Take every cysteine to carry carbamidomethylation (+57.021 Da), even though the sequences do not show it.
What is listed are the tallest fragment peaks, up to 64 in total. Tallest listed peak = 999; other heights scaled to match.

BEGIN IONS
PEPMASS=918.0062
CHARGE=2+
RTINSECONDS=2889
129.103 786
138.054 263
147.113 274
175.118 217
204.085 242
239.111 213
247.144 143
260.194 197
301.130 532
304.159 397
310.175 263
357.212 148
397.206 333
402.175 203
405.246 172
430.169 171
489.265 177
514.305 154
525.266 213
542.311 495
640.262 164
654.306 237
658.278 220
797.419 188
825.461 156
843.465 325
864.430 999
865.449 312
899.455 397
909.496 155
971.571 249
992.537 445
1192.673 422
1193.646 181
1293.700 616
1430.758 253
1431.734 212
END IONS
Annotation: 147.11 is y1; 310.18 is y2; 397.21 is y3; 525.27 is y4; 654.31 is y5; 864.43 is y7; 992.54 is y8; 1192.67 is y10; 1293.70 is y11; 1430.76 is y12; 797.42 is y13++; 405.25 is b3; 542.31 is b4; 843.47 is b7; 971.57 is b8; 129.10 is y1-H2O; 825.46 is b7-H2O; 909.50 is precursor-NH3++; 239.11 is HT internal; 301.13 is YH internal; 402.18 is YHT internal
ID: KIYHTSIKPLEQSYK
ID confidence: 0.99
Other candidates: none found
Molecular formula: C85H135N21O24; Monoisotopic mass: 1833.9989 Da; Error: -0.6 ppm; Intensity explained: 68%; Bonds covered: 11 of 14; Residues whose order the peaks leave open: K1-I2, S6-I7, P9-L10

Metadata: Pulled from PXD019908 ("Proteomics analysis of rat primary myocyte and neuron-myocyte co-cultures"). Species: Rattus norvegicus. Proteins were cut into peptides with trypsin. The instrument used was Q Exactive.